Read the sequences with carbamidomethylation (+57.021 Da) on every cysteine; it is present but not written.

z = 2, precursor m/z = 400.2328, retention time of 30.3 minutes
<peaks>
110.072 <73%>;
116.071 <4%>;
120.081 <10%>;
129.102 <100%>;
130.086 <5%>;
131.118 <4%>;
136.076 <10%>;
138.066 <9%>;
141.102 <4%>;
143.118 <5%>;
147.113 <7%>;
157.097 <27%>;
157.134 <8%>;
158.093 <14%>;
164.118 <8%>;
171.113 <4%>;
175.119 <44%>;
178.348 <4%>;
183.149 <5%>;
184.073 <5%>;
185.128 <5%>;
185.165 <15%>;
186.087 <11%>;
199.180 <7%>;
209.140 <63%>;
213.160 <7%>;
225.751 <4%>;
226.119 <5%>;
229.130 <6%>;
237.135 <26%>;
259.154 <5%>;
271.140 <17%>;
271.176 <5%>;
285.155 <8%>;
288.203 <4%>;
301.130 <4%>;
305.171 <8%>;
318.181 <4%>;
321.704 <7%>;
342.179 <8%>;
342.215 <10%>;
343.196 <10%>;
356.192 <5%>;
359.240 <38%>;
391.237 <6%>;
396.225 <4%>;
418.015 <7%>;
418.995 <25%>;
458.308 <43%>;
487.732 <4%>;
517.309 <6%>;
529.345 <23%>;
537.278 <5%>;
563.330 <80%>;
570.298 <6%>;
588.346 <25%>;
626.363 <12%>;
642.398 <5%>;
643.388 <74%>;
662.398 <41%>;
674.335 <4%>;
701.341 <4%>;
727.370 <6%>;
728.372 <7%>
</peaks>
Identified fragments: 175.119 [y1] | 359.240 [y3] | 563.330 [y5] | 662.398 [y6] | 237.135 [b2] | 158.093 [y1-NH3] | 229.130 [y2-NH3] | 342.215 [y3-NH3] | 209.140 [a2] | 318.181 [GFL internal] | 110.072 [Imm-H] | 120.081 [Imm-F]
Proposed peptide: HVGFLAR
P(correct): 0.95
Mods: none
Formula: C37H58N12O8
Mass error: +1.2 ppm
Source protein: Inner nuclear membrane protein MAN1 (A0A0F7SVX5)
Taxon: Phaffia rhodozyma
Neutral mass: 798.451 Da

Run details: This one is from Phaffia rhodozyma. Conditions of this sample: strain: CBS 6938; genotype: wild type; material: cells; time: 12 h culture; extract: K-ε-GG ubiquitin remnant peptide enrichment. Protein cleavage by trypsin. The measurements used Q Exactive HF-X as the mass spectrometer and HCD for fragmentation.